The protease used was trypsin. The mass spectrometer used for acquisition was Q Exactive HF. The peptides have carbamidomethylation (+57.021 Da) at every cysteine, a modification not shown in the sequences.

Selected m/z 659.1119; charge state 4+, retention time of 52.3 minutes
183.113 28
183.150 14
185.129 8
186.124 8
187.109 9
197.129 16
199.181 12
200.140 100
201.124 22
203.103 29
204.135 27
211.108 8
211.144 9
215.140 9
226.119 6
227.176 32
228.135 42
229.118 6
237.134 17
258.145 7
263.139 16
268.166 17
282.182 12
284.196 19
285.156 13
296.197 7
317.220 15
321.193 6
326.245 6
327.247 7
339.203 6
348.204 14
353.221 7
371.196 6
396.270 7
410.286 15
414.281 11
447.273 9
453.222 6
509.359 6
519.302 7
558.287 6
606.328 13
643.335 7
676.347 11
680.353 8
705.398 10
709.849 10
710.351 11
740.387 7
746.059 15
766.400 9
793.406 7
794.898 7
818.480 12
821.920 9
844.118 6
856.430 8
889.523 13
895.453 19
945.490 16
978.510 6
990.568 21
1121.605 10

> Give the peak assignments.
[(183.150, "int(IP-CO)"), (185.129, "int(AI)"), (186.124, "y2-H2O"), (187.109, "y2-NH3"), (200.140, "a2"), (204.135, "y2"), (211.108, "b2-NH3"), (211.144, "int(IP)"), (228.135, "b2"), (237.134, "int(HV)"), (268.166, "int(GIP)"), (284.196, "int(LGI)"), (285.156, "b3"), (317.220, "y3"), (348.204, "int(PLH)"), (447.273, "int(PLHV)"), (519.302, "y5"), (606.328, "y6"), (680.353, "y13++"), (705.398, "y7"), (746.059, "y21+++"), (793.406, "y15++"), (818.480, "y8"), (821.920, "y16++"), (889.523, "y9"), (895.453, "y17++"), (990.568, "y10"), (1121.605, "y11")]

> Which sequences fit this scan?
NLGIPLHVFGPETHMTAIVSMALGK
Confidence: 99%
Close rivals: none close

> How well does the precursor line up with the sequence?
Expected m/z 659.1040; deviation +12.0 ppm.

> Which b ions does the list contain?
b2 and b3.